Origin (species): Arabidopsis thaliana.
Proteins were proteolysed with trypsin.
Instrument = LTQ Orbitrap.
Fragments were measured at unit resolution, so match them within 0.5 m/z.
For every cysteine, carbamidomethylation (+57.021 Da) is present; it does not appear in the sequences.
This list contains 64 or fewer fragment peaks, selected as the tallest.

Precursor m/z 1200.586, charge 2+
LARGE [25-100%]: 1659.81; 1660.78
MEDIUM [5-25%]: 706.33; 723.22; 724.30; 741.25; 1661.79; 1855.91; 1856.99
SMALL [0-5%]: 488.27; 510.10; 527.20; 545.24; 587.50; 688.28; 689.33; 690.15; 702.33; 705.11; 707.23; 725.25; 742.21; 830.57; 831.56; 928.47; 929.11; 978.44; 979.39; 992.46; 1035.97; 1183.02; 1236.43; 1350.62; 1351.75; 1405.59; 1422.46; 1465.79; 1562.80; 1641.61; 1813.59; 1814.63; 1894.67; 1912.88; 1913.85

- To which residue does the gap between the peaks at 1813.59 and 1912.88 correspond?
  The difference is 99.29, which corresponds to valine (V), residue mass 99.07.

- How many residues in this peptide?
  20 residues in total.

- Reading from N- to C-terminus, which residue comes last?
  Arginine, i.e. R.

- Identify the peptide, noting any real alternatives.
  NTNSQPVPPDWWFEDVSILR [0.99]

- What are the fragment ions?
  488.27	y4
587.50	y5
702.33	y6
978.44	y8
1350.62	y10
1465.79	y11
1659.81	y13
830.57	y13^2
1855.91	y15
928.47	y15^2
545.24	b5
741.25	b7
1236.43	b11
1813.59	b15
1912.88	b16
1641.61	y13-H2O
527.20	b5-H2O
723.22	b7-H2O
1405.59	b12-NH3
742.21	b7 isotope
979.39	y8 isotope
1351.75	y10 isotope
1660.78	y13 isotope
1814.63	b15 isotope
1856.99	y15 isotope
1913.85	b16 isotope

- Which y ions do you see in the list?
  y4, y5, y6, y8, y10, y11, y13 and y15.

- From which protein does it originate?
  Root phototropism protein 3 (RPT3, Q9FMF5), residues 241 to 260; it is shared, with other genes numbering 3.